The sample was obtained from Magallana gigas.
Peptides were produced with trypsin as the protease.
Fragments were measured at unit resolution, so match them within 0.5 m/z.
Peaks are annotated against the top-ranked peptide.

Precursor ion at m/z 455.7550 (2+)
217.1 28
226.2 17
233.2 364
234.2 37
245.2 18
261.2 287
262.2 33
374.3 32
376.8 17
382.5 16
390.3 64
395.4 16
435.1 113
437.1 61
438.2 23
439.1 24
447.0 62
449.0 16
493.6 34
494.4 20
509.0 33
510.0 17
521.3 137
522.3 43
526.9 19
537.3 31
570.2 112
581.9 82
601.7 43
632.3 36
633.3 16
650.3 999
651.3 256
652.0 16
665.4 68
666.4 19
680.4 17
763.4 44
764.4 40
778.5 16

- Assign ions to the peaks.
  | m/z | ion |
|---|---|
| 374.3 | y3 +INK |
| 521.3 | y4 +F |
| 650.3 | y5 +E |
| 763.4 | y6 +L |
| 390.3 | b3 +FLE |
| 537.3 | b4 +F |
| 764.4 | b6 +IN |
| 233.2 | a2 |
| 261.2 | y2 or b2 |
| 522.3 | y4 iso1 |
| 651.3 | y5 iso1 |

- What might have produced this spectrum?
  FLEFINK
Estimated confidence: 99%

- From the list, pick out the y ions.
  y3, y4, y5 and y6.

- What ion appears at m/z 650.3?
  You are looking at y5 at m/z 650.3, which corresponds to the last 5 residues (EFINK), charge 1+.

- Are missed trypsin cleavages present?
  No site was missed.